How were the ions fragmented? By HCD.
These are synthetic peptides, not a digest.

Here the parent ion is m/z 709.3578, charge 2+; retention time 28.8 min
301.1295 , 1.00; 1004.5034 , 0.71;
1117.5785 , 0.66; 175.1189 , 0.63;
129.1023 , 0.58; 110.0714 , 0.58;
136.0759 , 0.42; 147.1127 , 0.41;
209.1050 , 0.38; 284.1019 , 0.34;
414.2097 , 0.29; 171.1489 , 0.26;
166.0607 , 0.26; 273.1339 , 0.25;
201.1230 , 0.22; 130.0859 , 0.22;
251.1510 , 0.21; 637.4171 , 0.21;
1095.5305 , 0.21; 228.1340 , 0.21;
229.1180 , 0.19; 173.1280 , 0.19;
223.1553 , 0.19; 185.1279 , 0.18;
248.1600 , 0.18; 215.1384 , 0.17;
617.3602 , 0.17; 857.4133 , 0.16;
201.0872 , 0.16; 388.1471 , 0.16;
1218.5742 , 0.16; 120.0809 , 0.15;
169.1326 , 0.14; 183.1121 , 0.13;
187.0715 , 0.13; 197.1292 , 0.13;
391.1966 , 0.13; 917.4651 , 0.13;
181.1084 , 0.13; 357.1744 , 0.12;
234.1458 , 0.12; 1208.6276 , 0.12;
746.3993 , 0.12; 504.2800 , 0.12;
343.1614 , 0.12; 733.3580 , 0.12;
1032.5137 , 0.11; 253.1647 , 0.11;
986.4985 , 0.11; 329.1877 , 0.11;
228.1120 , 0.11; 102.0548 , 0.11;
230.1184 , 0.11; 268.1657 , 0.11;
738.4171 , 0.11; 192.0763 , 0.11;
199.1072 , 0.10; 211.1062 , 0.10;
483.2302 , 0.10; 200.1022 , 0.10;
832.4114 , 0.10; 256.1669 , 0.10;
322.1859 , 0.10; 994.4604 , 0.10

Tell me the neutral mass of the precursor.
1416.701 Da, the result of (m/z minus 1.00728) times 2.

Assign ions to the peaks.
mz,ion
301.1295,b2
1004.5034,y9
1117.5785,y10
175.1189,y1
110.0714,imm H
136.0759,imm Y
414.2097,b3
273.1339,a2
617.3602,y5
388.1471,int. SGNE
391.1966,y3
917.4651,y8
357.1744,int. NEI
746.3993,y6
504.2800,y4
986.4985,y9-18
102.0548,imm E
483.2302,b4-18

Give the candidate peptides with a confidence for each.
YHLSGNEIISER
Reliability: confident, 99%
Other candidates: nothing close

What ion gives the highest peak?
Identity of m/z 301.1295: b2 - the first 2 residues (YH), charge 1+.

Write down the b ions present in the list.
b2 and b3.

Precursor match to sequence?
+0.9 ppm, based on a calculated m/z of 709.3571.